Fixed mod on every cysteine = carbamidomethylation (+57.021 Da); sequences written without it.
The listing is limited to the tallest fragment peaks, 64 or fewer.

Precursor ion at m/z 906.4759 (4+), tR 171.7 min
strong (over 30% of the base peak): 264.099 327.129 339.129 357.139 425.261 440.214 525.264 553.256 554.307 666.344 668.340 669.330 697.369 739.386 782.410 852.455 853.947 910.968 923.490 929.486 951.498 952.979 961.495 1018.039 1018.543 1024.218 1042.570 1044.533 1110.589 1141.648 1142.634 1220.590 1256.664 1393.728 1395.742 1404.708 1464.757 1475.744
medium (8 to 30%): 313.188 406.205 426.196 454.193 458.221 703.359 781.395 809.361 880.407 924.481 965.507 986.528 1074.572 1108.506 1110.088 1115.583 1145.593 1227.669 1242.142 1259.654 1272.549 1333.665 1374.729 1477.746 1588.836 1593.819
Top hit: [Gln->pyro-Glu]-QTSGPVLERPGDLAALLTNLEAHDVLFIDEIHR
Confidence in the match: very strong, 99%
Monoisotopic mass: 3621.8791 Da | Intensity explained: 74% | Backbone bonds with an ion: 25 of 32 | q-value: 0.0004 | Protein: Holliday junction branch migration complex subunit RuvB (ruvB, Q1LRB7) | Location: 96-128 | Precursor neutral mass: 3621.874 Da | Residues the ladder does not order: Q1-G4, E8-R9, P10-G11, I31-R33
Matched peaks: 425.261 -> y3; 554.307 -> y4; 669.330 -> y5; 782.410 -> y6; 929.486 -> y7; 1042.570 -> y8; 1141.648 -> y9; 1256.664 -> y10; 1393.728 -> y11; 697.369 -> y11++; 1464.757 -> y12; 1593.819 -> y13; 853.947 -> y14++; 910.968 -> y15++; 961.495 -> y16++; 1018.039 -> y17++; 1074.572 -> y18++; 1110.088 -> y19++; 1145.593 -> y20++; 1259.654 -> y22++; 986.528 -> y26+++; 1024.218 -> y27+++; 357.139 -> b4; 454.193 -> b5; 553.256 -> b6; 666.344 -> b7; 951.498 -> b9; 1220.590 -> b12; 1333.665 -> b13; 1404.708 -> b14; 1475.744 -> b15; 1588.836 -> b16; 1115.583 -> b22++; 952.979 -> y16-NH3++; 339.129 -> b4-H2O; 426.196 -> a5; 525.264 -> a6; 923.490 -> a9; 458.221 -> int TNLE; 1018.543 -> y17++ isotope; 1110.589 -> y19++ isotope

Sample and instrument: Species sampled: Cupriavidus metallidurans CH34. Cupriavidus metallidurans CH34 and its plasmid-free derivative AE104 were challenged with a toxic metal mix or starved of metals with EDTA and compared with untreated controls. Label-free bottom-up proteomics measured the proteome changes after 3 hours (1.5 cell duplications), in soluble and membrane fractions. The sample: medium: Tris-buffered mineral salt medium with sodium gluconate. Cleaved with trypsin. Mass spectrometer: Orbitrap Exploris 480. Fragmentation method: HCD.